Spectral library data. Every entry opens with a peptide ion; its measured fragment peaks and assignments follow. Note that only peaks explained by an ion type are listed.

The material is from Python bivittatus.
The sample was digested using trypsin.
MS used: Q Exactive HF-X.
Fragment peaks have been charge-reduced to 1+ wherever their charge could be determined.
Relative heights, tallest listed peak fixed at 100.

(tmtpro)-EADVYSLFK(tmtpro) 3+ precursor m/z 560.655
m/z=120.08, I=23 [F immonium]
m/z=136.08, I=76 [Y immonium]
m/z=173.13, I=11 [int SL-CO]
m/z=201.12, I=3 [int SL]
m/z=223.11, I=2 [int YS-CO]
m/z=233.09, I=12 [int YS-H2O]
m/z=251.10, I=3 [int YS]
m/z=305.21, I=5 [intact tag]
m/z=406.26, I=1 [a1]
m/z=434.26, I=9 [b1]
m/z=451.32, I=54 [y1]
m/z=505.29, I=6 [b2]
m/z=598.39, I=80 [y2]
m/z=620.32, I=100 [b3]
m/z=691.39, I=7 [a4]
m/z=701.38, I=1 [b4-H2O]
m/z=711.47, I=10 [y3]
m/z=719.39, I=77 [b4]
m/z=780.49, I=1 [y4-H2O]
m/z=798.50, I=11 [y4]
m/z=854.46, I=3 [a5]
m/z=882.45, I=13 [b5]
m/z=941.49, I=2 [a6]
m/z=951.47, I=40 [b6-H2O]
m/z=969.48, I=14 [b6]
m/z=1064.56, I=2 [b7-H2O]
Posterior probability: 0.99

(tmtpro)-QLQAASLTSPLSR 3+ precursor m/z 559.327
m/z=112.09, I=1 [R-NH3 immonium]
m/z=115.09, I=3 [int AA-CO]
m/z=141.07, I=2 [int AS-H2O]
m/z=143.08, I=3 [int AA]
m/z=157.10, I=1 [int SP-CO]
m/z=158.09, I=3 [y1-NH3]
m/z=159.08, I=2 [int AS]
m/z=172.11, I=1 [int QA-CO]
m/z=173.13, I=9 [int SL-CO]
m/z=175.12, I=14 [y1]
m/z=183.15, I=5 [int PL-CO]
m/z=185.09, I=2 [int SP]
m/z=187.14, I=1 [int LT-CO]
m/z=197.13, I=1 [int LT-H2O]
m/z=200.10, I=2 [int QA]
m/z=201.12, I=3 [int SL]
m/z=211.14, I=4 [int PL]
m/z=212.10, I=6 [int AAS-H2O]
m/z=215.14, I=2 [int LT]
m/z=230.11, I=2 [int AAS]
m/z=236.65, I=4 [y4^2]
m/z=242.15, I=10 [int LQ]
m/z=245.12, I=4 [y2-NH3]
m/z=262.15, I=3 [y2]
m/z=284.16, I=3 [int SLT-H2O]
m/z=298.18, I=3 [int SPL]
m/z=302.17, I=2 [int SLT]
m/z=305.21, I=6 [intact tag]
m/z=358.21, I=1 [y3-NH3]
m/z=375.24, I=2 [y3]
m/z=405.28, I=6 [a1]
m/z=433.27, I=100 [b1]
m/z=455.26, I=13 [y4-NH3]
m/z=472.29, I=24 [y4]
m/z=518.36, I=6 [a2]
m/z=542.29, I=3 [y5-NH3]
m/z=546.36, I=74 [b2]
m/z=642.36, I=3 [y6-H2O]
m/z=643.34, I=1 [y6-NH3]
m/z=646.42, I=3 [a3]
m/z=660.37, I=63 [y6]
m/z=674.42, I=74 [b3]
m/z=717.46, I=2 [a4]
m/z=728.43, I=4 [b4-NH3]
m/z=745.45, I=45 [b4]
m/z=755.44, I=2 [y7-H2O]
m/z=773.45, I=20 [y7]
m/z=788.49, I=1 [a5]
m/z=799.46, I=1 [b5-NH3]
m/z=816.49, I=9 [b5]
m/z=842.47, I=8 [y8-H2O]
m/z=860.48, I=46 [y8]
m/z=885.51, I=18 [b6-H2O]
m/z=903.52, I=6 [b6]
m/z=913.51, I=6 [y9-H2O]
m/z=931.52, I=20 [y9]
m/z=984.55, I=5 [y10-H2O]
m/z=1002.56, I=19 [y10]
Posterior probability: 0.99

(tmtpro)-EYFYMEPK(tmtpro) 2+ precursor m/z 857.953
m/z=136.08, I=3 [Y immonium]
m/z=283.14, I=1 [int YF-CO]
m/z=295.11, I=1 [int YM]
m/z=305.21, I=10 [intact tag]
m/z=311.14, I=3 [int YF]
m/z=406.26, I=7 [a1]
m/z=434.26, I=36 [b1]
m/z=451.32, I=10 [y1]
m/z=474.20, I=2 [int YFY]
m/z=548.37, I=100 [y2]
m/z=569.33, I=7 [a2]
m/z=597.32, I=23 [b2]
m/z=659.40, I=11 [y3-H2O]
m/z=677.41, I=11 [y3]
m/z=716.39, I=11 [a3]
m/z=744.39, I=33 [b3]
m/z=808.46, I=14 [y4]
m/z=879.46, I=9 [a4]
m/z=907.45, I=40 [b4]
m/z=971.52, I=12 [y5]
m/z=1010.50, I=5 [a5]
m/z=1038.49, I=27 [b5]
m/z=1118.59, I=7 [y6]
m/z=1139.54, I=7 [a6]
m/z=1167.53, I=50 [b6]
m/z=1281.65, I=6 [y7]
m/z=1714.90, I=53 [prec]
Posterior probability: 0.99

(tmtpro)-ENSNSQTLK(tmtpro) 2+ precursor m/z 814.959
m/z=305.21, I=4 [intact tag]
m/z=406.26, I=1 [a1]
m/z=434.26, I=9 [b1]
m/z=451.32, I=17 [y1]
m/z=548.30, I=4 [b2]
m/z=564.40, I=7 [y2]
m/z=635.33, I=3 [b3]
m/z=665.45, I=8 [y3]
m/z=749.37, I=5 [b4]
m/z=776.48, I=1 [y4-NH3]
m/z=793.51, I=3 [y4]
m/z=805.95, I=4 [prec-H2O^2]
m/z=836.41, I=4 [b5]
m/z=880.54, I=5 [y5]
m/z=936.47, I=2 [a6]
m/z=946.45, I=1 [b6-H2O]
m/z=964.47, I=7 [b6]
m/z=994.59, I=2 [y6]
m/z=1037.52, I=2 [a7]
m/z=1047.50, I=2 [b7-H2O]
m/z=1065.51, I=8 [b7]
m/z=1081.62, I=3 [y7]
m/z=1150.60, I=1 [a8]
m/z=1160.59, I=2 [b8-H2O]
m/z=1178.60, I=8 [b8]
m/z=1195.66, I=5 [y8]
m/z=1628.91, I=100 [prec]
Posterior probability: 0.99